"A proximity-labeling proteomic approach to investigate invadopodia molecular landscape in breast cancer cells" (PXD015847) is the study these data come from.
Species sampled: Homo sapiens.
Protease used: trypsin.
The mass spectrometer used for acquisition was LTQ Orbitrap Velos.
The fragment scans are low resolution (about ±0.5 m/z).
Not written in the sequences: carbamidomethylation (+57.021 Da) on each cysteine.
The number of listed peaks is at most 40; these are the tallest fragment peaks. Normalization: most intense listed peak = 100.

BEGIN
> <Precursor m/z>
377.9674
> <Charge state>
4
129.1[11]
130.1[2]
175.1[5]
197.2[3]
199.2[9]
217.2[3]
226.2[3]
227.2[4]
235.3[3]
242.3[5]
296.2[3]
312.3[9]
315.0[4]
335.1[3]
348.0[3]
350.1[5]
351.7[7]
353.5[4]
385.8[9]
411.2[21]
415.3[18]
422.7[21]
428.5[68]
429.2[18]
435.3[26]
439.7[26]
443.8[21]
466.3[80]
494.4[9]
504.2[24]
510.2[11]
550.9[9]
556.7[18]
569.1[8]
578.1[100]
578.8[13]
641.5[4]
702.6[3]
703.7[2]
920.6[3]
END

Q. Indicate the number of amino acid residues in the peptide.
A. It has 12 residues.

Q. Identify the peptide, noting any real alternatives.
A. ILKPHAFYQVHR
Probability correct: 0.99

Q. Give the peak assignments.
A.
175.1 y1
199.2 a2
227.2 b2
312.3 y2
351.7 y5^2
353.5 y8^3
385.8 y9^3
411.2 y3
428.5 y10^3
435.3 b4-17
466.3 y11^3
578.1 y9^2
702.6 y5
920.6 y7

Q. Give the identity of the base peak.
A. Peak at m/z 578.1, assigned y9^2: the last 9 residues (PHAFYQVHR), charge 2+.

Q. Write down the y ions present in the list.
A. y1, y2, y3, y5, y7, y8, y9, y10 and y11.

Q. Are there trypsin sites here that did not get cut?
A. Zero.

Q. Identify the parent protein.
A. Nuclear factor of activated T-cells, cytoplasmic 2 (NFATC2, Q13469), residues 467 to 478.